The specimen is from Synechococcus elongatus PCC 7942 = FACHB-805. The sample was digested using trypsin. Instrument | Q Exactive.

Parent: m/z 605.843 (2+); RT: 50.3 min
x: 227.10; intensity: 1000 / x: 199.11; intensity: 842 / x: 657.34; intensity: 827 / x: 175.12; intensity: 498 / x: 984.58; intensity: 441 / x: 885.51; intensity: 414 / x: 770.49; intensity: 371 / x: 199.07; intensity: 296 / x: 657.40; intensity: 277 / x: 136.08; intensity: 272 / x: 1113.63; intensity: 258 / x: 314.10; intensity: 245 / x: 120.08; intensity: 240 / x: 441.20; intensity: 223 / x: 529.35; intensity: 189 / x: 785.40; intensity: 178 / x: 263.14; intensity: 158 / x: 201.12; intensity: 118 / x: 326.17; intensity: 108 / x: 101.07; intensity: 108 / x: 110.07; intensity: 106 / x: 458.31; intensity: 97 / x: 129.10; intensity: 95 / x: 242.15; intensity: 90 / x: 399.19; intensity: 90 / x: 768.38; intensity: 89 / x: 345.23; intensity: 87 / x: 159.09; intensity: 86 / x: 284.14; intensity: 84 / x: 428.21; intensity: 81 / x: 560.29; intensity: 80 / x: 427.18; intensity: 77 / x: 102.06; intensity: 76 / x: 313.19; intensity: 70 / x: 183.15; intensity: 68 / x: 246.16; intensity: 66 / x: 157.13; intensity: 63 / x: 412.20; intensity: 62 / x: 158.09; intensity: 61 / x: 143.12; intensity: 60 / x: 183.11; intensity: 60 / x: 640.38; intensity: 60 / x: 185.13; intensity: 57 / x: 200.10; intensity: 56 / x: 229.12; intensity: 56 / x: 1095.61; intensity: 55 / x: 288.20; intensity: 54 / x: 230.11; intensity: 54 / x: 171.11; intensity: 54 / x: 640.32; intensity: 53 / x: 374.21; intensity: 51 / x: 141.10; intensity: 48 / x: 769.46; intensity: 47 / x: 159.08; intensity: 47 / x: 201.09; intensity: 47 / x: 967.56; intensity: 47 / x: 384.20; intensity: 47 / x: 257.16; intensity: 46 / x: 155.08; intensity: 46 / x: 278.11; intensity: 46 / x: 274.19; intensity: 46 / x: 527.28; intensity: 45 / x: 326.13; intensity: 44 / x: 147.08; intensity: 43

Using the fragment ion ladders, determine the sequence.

For precursor m/z 605.843 and charge 2+: neutral mass 1209.671 Da.

y-ion series, C-terminus onward, starting at 19.018 (water plus a proton):
y1 175.12: +156.10 = R
y2 274.19: +99.07 = V
y3 345.23: +71.04 = A
y4 458.31: +113.08 = L/I
y5 529.35: +71.04 = A
y6 657.40: +128.05 = Q
y7 770.49: +113.09 = L/I
y8 885.51: +115.02 = D
y9 984.58: +99.07 = V
y10 1113.63: +129.05 = E
Spacing between the final y ion and MH+: 97.05 = P

From the N-terminus, the b series, with one proton (1.007) as its origin:
b2 227.10: +226.09 = a mass that would fit E + P
b3 326.17: +99.07 = V
b4 441.20: +115.03 = D

Match: PEVDLQAIAVR, calculated mass 1209.672 Da. These steps cannot tell L from I.

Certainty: 99%
Annotation: 175.12: y1, 274.19: y2, 345.23: y3, 458.31: y4, 529.35: y5, 657.40: y6, 770.49: y7, 885.51: y8, 984.58: y9, 1113.63: y10, 227.10: b2, 326.17: b3, 441.20: b4, 158.09: y1-NH3, 257.16: y2-NH3, 640.38: y6-NH3, 967.56: y9-NH3, 1095.61: y10-H2O, 199.11: a2, 143.12: internal AV-CO, 157.13: internal AI-CO, 171.11: internal AV, 185.13: internal AI, 200.10: internal QA, 201.12: internal EV-CO, 229.12: internal EV, 242.15: internal LQ, 313.19: internal LQA, 428.21: internal DLQA, 101.07: Q immonium, 102.06: E immonium